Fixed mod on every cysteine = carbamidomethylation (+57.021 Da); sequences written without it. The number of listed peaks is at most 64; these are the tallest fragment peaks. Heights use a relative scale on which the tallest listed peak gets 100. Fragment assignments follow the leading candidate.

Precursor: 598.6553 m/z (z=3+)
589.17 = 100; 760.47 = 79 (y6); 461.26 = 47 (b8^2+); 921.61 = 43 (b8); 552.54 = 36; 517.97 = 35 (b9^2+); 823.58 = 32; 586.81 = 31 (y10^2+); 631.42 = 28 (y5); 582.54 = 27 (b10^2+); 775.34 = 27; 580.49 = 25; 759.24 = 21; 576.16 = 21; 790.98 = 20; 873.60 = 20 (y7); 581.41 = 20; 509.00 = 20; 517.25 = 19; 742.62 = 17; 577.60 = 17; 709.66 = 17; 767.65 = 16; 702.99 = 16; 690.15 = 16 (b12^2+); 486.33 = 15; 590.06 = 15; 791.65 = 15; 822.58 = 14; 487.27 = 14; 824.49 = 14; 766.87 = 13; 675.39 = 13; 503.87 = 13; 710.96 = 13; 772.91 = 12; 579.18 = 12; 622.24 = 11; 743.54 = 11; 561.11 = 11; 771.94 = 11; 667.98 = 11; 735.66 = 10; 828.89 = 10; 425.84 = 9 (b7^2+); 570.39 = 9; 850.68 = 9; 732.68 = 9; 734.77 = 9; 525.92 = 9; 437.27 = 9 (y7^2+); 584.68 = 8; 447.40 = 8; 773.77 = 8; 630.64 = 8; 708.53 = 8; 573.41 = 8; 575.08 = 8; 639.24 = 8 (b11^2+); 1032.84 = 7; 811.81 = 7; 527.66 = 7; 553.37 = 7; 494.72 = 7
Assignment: VR(+10)QDILDAIENTNFK(+8)
P(correct): 99%
Molecular formula: C65[13C]12H126N16[15N]6O26
Explained intensity: 31%
Bonds covered: 7 of 14
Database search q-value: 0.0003
From protein: Isoleucine--tRNA ligase (ileS, A6QG93)

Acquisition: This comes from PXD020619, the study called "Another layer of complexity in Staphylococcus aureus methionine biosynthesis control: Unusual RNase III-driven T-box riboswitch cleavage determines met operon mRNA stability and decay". The material is from Staphylococcus aureus subsp. aureus str. Newman. Digestion: trypsin. Fragmentation type: CID. Fragment masses are of low resolution, good to about 0.5 m/z.